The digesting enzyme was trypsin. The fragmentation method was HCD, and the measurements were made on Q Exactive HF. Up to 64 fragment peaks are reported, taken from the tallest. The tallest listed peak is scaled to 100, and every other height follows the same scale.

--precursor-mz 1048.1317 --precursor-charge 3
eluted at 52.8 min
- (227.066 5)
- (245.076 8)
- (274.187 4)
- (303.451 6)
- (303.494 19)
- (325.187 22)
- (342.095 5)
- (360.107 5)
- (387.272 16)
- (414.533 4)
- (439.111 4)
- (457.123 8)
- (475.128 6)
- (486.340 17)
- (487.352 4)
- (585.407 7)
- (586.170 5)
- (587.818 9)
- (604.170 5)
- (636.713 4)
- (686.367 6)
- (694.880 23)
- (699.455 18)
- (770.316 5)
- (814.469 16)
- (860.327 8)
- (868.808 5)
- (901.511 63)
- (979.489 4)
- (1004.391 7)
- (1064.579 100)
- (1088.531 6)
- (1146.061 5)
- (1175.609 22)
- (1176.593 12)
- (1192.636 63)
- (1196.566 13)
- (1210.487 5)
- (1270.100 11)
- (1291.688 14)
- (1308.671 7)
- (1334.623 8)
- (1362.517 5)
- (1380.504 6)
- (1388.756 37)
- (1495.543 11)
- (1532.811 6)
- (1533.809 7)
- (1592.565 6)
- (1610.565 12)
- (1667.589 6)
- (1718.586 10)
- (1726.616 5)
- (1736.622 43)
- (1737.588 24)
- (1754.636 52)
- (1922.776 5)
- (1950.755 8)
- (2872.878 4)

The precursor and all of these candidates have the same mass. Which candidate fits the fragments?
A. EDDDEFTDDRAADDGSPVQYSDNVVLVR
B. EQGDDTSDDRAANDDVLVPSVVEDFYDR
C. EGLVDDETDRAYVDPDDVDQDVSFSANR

Which one? A, EDDDEFTDDRAADDGSPVQYSDNVVLVR. Count the b and y ions that match: 28 for A, 0 for B and 0 for C.

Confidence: 99%
Peak assignments: 1064.579 [y9] | 1192.636 [y10] | 901.511 [y8] | 1754.636 [b16] | 1736.622 [b16-H2O] | 1388.756 [y12] | 1737.588 [b16-NH3] | 694.880 [y12++] | 1175.609 [y10-NH3] | 325.187 [int. PVQ] | 699.455 [y6] | 486.340 [y4] | 387.272 [y3] | 814.469 [y7] | 1291.688 [y11] | 1196.566 [y22++] | 1610.565 [b14] | 1270.100 [y23++] | 1495.543 [b13] | 587.818 [y10-H2O++] | 457.123 [b4-H2O] | 1950.755 [b18] | 1334.623 [y24++] | 245.076 [b2] | 1533.809 [y14 isotope] | 585.407 [y5] | 1380.504 [b12] | 1088.531 [y20++] | 1532.811 [y14] | 686.367 [y12-NH3++] | 1592.565 [b14-H2O] | 1667.589 [b15] | 475.128 [b4] | 868.808 [b16-H2O++] | 1146.061 [y21++] | 1362.517 [b12-H2O] | 360.107 [b3] | 586.170 [b5-H2O] | 604.170 [b5] | 342.095 [b3-H2O] | 227.066 [b2-H2O] | 274.187 [y2]